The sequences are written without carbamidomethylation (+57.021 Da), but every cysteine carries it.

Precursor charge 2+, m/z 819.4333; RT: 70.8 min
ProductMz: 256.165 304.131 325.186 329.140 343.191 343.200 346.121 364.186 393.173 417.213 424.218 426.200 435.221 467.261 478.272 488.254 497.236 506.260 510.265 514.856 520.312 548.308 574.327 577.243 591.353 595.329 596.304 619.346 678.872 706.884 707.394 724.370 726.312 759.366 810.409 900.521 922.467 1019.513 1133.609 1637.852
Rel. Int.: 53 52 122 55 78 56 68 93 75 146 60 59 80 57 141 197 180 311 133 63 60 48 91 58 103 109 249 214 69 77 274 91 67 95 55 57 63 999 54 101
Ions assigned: y3 +YNK 424.218 | y8 922.467 | y9 +P 1019.513 | y9(2+) 510.265 | b3 +ALA 256.165 | b4 +S 343.200 | b5 +Y 506.260 | b6 +L 619.346 | y7-H2O(2+) 417.213 | b4-H2O 325.186 | b5-H2O 488.254 | a6 591.353 | p 1637.852 | internal SYL 364.186 | internal PAQE 426.200 | internal LASY 435.221 | internal PAQEA 497.236 | internal PAQEAV 596.304
Best candidate: ALASYLPAQEAVYNK
Probability correct: 0.90
Chemical formula: C75H116N18O23
Intensity explained: 64%
Backbone bonds with an ion: 6 of 14
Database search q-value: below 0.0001
Species: Schizosaccharomyces pombe
Precursor neutral mass: 1636.852 Da
Residues whose order the peaks leave open: A1-A3, A8-V12, Y13-K15

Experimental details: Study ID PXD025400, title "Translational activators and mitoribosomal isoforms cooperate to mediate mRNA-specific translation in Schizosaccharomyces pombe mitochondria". Origin (species): Schizosaccharomyces pombe 927. Experimental condition: material: mitochondria; extract: anti-cMyc immunoprecipitate. The proteins had been digested by trypsin. For these measurements the instrument was timsTOF Pro.